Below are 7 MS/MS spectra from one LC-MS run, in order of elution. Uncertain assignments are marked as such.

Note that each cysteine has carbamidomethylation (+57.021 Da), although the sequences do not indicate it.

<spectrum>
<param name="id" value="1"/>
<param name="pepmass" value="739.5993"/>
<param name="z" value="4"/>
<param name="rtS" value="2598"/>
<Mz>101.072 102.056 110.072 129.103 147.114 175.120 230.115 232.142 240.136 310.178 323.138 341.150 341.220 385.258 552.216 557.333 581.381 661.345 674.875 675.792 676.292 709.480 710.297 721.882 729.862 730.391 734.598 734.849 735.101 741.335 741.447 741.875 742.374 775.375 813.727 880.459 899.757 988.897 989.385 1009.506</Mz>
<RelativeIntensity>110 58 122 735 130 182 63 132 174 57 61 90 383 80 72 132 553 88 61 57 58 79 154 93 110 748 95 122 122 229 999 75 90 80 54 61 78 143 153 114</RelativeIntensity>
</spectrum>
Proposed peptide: EKEENPDKDDDNDEEQSNLKPVPLR as its M+2 isotope (confidence 0.20) or EKEEN(+0.98)PDKDDDNDEEQSNLKPVPLR as its M+1 isotope (confidence 0.15) or EKEENPDKDDDN(+0.98)DEEQSNLKPVPLR as its M+1 isotope (confidence 0.10) or EKEENPDKDDDNDEEQSN(+0.98)LKPVPLR as its M+1 isotope (confidence 0.10) or something else (confidence 0.45)
Either deamidation, or the instrument picked a heavier isotope.
What each peak is for the leading candidate: imm. Q (101.072), a1 (102.056), y1 (175.120), b2-H2O (240.136), ENP-H2O internal (323.138), ENP internal (341.150), y3 (385.258), y5 (581.381), y6 (709.480), b6-NH3 (710.297), prec-H2O++++ (734.598), prec-NH3++++ (734.849), prec-NH3++++ isotope (735.101), y20+++ (775.375)

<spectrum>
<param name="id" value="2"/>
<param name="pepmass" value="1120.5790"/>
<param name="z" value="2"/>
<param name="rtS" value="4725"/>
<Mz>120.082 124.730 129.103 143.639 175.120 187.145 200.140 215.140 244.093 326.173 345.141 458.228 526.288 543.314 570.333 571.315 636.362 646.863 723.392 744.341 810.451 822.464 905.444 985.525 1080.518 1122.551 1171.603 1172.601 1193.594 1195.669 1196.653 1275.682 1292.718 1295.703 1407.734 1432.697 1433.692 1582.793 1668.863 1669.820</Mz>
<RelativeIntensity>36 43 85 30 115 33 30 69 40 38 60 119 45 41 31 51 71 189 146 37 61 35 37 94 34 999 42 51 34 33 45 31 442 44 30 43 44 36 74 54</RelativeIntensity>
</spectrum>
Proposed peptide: ITENISSSDPPIYVSPNLHR as its M+1 isotope (confidence 0.99)
Calculated monoisotopic mass: 2238.1281 Da; Explained intensity: 49%; Bonds covered: 11 of 19
What each peak is: y1 (175.120), a2 (187.145), b2 (215.140), EN internal (244.093), b3-H2O (326.173), TEN internal (345.141), b4 (458.228), a5 (543.314), PPIYV internal (570.333), b5 (571.315), y5 (636.362), y11++ (646.863), y6 (723.392), y7 (822.464), y8 (985.525), y10 (1195.669), y11-NH3 (1275.682), y11 (1292.718), y12 (1407.734), y15 (1668.863)

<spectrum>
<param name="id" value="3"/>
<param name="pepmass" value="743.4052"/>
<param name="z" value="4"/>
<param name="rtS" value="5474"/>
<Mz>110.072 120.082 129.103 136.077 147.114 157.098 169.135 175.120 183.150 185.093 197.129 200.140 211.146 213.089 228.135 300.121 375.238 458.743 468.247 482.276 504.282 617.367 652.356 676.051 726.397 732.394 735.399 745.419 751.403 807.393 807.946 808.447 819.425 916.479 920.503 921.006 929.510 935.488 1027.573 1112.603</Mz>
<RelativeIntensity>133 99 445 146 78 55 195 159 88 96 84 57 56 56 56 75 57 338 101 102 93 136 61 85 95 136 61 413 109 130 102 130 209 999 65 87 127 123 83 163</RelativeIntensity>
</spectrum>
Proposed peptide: KAHEHGFKPLELNIKDPVPSDIEISR as its M+1 isotope (confidence 0.99)
Calculated monoisotopic mass: 2968.5771 Da; Explained intensity: 77%; Bonds covered: 14 of 25
What each peak is: imm. H (110.072), imm. F (120.082), PS-CO internal (157.098), PV-CO internal (169.135), y1 (175.120), PL-CO internal (183.150), PS internal (185.093), PV internal (197.129), b2 (200.140), PL internal (211.146), DP internal (213.089), LN internal (228.135), PSD internal (300.121), y3 (375.238), y8++ (458.743), b8++ (468.247), y4 (504.282), y5 (617.367), b17+++ (652.356), y13-NH3++ (726.397), y6 (732.394), b13++ (751.403), b7 (807.393), b14++ (807.946), b14++ isotope (808.447), y7 (819.425), y8 (916.479), b16-H2O++ (920.503), b16-NH3++ (921.006), b16++ (929.510), b8 (935.488), b18++ (1027.573), y10 (1112.603)

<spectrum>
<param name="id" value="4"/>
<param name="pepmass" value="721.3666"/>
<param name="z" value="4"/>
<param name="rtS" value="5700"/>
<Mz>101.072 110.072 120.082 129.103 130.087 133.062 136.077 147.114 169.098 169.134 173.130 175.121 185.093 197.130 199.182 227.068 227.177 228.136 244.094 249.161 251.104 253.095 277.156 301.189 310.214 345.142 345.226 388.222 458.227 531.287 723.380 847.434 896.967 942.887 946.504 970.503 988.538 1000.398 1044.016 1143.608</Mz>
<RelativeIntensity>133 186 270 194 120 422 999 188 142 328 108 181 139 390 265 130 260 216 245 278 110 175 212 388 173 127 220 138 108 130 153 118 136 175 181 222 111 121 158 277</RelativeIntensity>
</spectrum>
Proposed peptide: DQPVLLEPSSAHRDEDYSVIEISPGK as its M+1 isotope (confidence 0.60) or something else (confidence 0.40)
What each peak is: imm. Q (101.072), imm. H (110.072), y1-H2O (129.103), y1-NH3 (130.087), imm. Y (136.077), y1 (147.114), b2-NH3 (227.068), b2 (244.094), y3 (301.189), PVL internal (310.214), y4 (388.222), y19++ (1044.016)

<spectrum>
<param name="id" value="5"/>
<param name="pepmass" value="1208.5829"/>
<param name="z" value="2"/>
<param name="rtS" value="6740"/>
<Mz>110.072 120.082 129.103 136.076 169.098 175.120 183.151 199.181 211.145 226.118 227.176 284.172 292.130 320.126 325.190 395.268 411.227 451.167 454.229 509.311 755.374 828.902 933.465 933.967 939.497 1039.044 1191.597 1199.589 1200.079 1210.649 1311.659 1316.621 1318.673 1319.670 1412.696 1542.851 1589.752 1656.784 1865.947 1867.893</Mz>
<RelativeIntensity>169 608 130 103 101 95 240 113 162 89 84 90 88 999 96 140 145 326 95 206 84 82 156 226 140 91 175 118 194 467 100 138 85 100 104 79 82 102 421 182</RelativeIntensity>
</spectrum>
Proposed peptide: DGFMVPINETGDSIAIEDQVHK as its M+1 isotope (confidence 0.90)
Calculated monoisotopic mass: 2414.1424 Da; Explained intensity: 60%; Bonds covered: 8 of 21
What each peak is: imm. H (110.072), imm. F (120.082), y1-H2O (129.103), PI-CO internal (183.151), PI internal (211.145), y2 (284.172), a3 (292.130), b3 (320.126), PIN internal (325.190), b4 (451.167), PINE internal (454.229), y6 (755.374), y17++ (933.465), y17++ isotope (933.967), y8 (939.497), prec-NH3++ (1199.589), y12 (1311.659), y13 (1412.696), y17 (1865.947)

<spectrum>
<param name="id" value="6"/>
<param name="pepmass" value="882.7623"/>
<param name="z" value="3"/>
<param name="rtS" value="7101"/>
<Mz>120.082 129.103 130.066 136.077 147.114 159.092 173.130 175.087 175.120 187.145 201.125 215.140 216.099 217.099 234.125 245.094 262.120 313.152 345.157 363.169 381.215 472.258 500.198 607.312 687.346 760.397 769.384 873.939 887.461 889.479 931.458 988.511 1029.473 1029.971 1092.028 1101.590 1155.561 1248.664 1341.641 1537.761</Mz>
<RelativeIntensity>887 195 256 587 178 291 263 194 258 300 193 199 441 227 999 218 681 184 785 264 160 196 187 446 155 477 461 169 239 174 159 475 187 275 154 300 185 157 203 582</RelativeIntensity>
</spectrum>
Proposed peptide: NFTVGSSVWEPVGEGKDFTPESFK as its M+2 isotope (confidence 0.90)
Calculated monoisotopic mass: 2643.2493 Da; Explained intensity: 54%; Bonds covered: 8 of 23
What each peak is: imm. F (120.082), y1-H2O (129.103), y1 (147.114), imm. W (159.092), TV-CO internal (173.130), TV internal (201.125), a2 (234.125), b2-NH3 (245.094), b2 (262.120), b3-H2O (345.157), b3 (363.169), y3 (381.215), y5 (607.312), y14++ (769.384), y20++ (1092.028), y12 (1341.641), y14 (1537.761)

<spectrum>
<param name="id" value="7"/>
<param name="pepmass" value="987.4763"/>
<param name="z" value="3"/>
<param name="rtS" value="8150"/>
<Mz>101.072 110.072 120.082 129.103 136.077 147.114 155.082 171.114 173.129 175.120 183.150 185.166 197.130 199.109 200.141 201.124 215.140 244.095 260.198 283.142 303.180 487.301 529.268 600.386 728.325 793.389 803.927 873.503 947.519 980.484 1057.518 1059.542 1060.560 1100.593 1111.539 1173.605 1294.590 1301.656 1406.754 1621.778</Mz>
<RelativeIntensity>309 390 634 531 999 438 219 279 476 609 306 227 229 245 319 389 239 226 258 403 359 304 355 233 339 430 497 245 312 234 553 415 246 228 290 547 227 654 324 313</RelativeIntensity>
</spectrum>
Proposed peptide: SLDM(+15.99)LGMHGSAAAN(+0.98)TAIQNADCIIALGAR as its M+1 isotope (confidence 0.80) or SLDM(+15.99)LGMHGSAAANTAIQNADCIIALGAR as its M+2 isotope (confidence 0.05) or something else (confidence 0.15)
Either deamidation, or the instrument picked a heavier isotope.
What each peak is for the leading candidate: imm. Q (101.072), imm. H (110.072), a2 (173.129), y1 (175.120), b2 (201.124), y3 (303.180), y5 (487.301), y6 (600.386), y8 (873.503), y11 (1173.605)

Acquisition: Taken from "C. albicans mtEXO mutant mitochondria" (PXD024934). The material is from Candida albicans. Experimental condition: material: isolated mitochondria; extract: FASP trypsin digest. Cleaved with trypsin. Precursors were fragmented using HCD; instrument: LTQ Orbitrap Elite.